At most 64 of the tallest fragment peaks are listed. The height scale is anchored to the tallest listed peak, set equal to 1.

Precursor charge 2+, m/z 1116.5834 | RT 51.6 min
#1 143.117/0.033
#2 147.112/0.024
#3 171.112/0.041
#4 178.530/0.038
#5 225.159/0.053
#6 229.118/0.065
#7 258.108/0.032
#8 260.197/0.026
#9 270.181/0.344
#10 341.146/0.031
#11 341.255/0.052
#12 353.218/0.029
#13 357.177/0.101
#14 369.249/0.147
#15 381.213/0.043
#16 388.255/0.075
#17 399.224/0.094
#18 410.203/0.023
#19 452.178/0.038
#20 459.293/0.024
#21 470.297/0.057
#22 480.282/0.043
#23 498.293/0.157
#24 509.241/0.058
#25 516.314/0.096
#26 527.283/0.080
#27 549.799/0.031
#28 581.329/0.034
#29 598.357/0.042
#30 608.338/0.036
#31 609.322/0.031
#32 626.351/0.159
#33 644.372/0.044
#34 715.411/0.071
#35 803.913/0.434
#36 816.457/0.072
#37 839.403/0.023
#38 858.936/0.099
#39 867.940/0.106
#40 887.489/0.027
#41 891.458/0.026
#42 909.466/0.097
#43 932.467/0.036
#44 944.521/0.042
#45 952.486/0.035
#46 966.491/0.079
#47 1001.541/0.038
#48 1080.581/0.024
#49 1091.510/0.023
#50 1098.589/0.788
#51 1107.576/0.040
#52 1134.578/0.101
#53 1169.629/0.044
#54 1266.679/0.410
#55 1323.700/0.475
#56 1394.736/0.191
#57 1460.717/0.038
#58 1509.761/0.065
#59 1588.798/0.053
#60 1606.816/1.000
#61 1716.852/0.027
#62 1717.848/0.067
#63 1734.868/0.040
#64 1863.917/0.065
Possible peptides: {"GLVVEQPDAGPAPGGATAQGAGAIK": 0.99}
Mods: none; Theoretical neutral mass: 2231.1546 Da; Backbone bonds with an ion: 22 of 24; Measured neutral mass: 2231.152 Da; Residues whose order the peaks leave open: G1-L2, G22-A23
Fragment matches: y1 = 147.11 | y2 = 260.20 | y4 = 388.26 | y5 = 459.29 | y6 = 516.31 | y7 = 644.37 | y8 = 715.41 | y9 = 816.46 | y10 = 887.49 | y11 = 944.52 | y12 = 1001.54 | y13 = 1098.59 | y13²⁺ = 549.80 | y14 = 1169.63 | y15 = 1266.68 | y16 = 1323.70 | y17 = 1394.74 | y18 = 1509.76 | y19 = 1606.82 | y19²⁺ = 803.91 | y20 = 1734.87 | y20²⁺ = 867.94 | y21 = 1863.92 | y21²⁺ = 932.47 | b2 = 171.11 | b3 = 270.18 | b4 = 369.25 | b5 = 498.29 | b6 = 626.35 | b9 = 909.47 | b10 = 966.49 | b12 = 1134.58 | b18 = 1588.80 | b19 = 1716.85 | y13-H2O = 1080.58 | y20-NH3 = 1717.85 | y20-H2O²⁺ = 858.94 | b5-H2O = 480.28 | b6-H2O = 608.34 | b6-NH3 = 609.32 | b9-H2O = 891.46 | a2 = 143.12 | a4 = 341.26 | a5 = 470.30 | a6 = 598.36 | precursor-H2O²⁺ = 1107.58 | internal VE = 229.12 | internal EQ = 258.11 | internal QPD = 341.15 | internal VEQ = 357.18

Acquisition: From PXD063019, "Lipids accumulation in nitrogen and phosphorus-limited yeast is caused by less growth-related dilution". Organisms in this study: Yarrowia lipolytica and Rhodotorula toruloides. Recorded for this sample: strain: IFO0880; material: cells; method: label-free data-dependent acquisition, Orbitrap Fusion Lumos. Protein digestion was performed with trypsin. The spectra were recorded with HCD fragmentation.